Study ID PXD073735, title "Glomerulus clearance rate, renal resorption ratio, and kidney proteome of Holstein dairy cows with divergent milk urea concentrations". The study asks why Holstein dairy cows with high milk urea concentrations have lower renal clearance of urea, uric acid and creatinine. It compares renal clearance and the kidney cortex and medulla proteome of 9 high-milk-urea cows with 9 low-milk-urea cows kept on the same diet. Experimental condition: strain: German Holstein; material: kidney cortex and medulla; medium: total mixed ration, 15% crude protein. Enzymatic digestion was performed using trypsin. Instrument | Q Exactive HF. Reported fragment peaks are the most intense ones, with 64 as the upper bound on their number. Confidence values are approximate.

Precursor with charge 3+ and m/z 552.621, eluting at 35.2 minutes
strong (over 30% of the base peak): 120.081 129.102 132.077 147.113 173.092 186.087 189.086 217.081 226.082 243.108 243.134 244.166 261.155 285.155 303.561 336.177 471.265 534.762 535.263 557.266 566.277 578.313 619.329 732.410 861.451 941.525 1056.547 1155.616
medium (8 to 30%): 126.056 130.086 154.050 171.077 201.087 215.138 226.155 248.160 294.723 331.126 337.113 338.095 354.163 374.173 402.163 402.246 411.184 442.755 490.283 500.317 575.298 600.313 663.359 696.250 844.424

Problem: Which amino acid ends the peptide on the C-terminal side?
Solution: Lysine, i.e. K.

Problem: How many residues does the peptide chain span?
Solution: 16 residues long.

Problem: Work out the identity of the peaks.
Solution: y1-H2O (129.102), y1-NH3 (130.086), y1 (147.113), a2 (189.086), b2 (217.081), y2-H2O (226.155), y2 (244.166), int NAV (285.155), b3 (331.126), b4 (402.163), y8(2+) (442.755), y9(2+) (471.265), y5 (500.317), y11(2+) (578.313), y12-NH3(2+) (619.329), y13(2+) (663.359), y9 (941.525), y10 (1056.547), y11 (1155.616)

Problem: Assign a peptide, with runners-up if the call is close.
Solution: SENAVVDGPC[Propionamide]LAGKPK
Assignment confidence: very strong